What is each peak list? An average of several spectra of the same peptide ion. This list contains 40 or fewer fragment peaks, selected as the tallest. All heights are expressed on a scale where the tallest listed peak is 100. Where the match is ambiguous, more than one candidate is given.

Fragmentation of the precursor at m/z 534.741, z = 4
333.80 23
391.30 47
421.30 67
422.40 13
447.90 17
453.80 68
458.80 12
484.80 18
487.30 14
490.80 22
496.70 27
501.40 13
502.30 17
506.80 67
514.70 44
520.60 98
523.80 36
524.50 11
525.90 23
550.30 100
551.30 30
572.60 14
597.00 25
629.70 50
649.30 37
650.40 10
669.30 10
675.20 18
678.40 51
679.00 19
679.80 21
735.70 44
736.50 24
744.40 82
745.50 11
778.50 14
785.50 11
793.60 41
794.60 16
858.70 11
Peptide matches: {"[Acetyl]-AHYHDDYGKNDEVEFVR": 0.99}
PTMs: acetylation on the N-terminus | Molecular formula: C94H130N26O32 | Monoisotopic mass: 2134.9344 Da | Cleavages seen: 11 of 16 | Source protein: Uricase (Uox, P09118) | Organism: Rattus norvegicus
Fragment ions:
b5++ 333.80
b6++ 391.30
y3 421.30
y3 isotope 422.40
b11+++ 453.80
b8++ 501.40
y4 550.30
y10++ 597.00
y15+++ 629.70
y5 649.30
y5 isotope 650.40
y16+++ 675.20
y11++ 678.40
b11++ 679.80
b12++ 744.40
y6 778.50
y13++ 793.60
b14++ 858.70

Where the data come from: Sample from Rattus norvegicus. MS2 fragmentation method: CID. Low-resolution MS/MS; allow 0.5 m/z on fragment masses.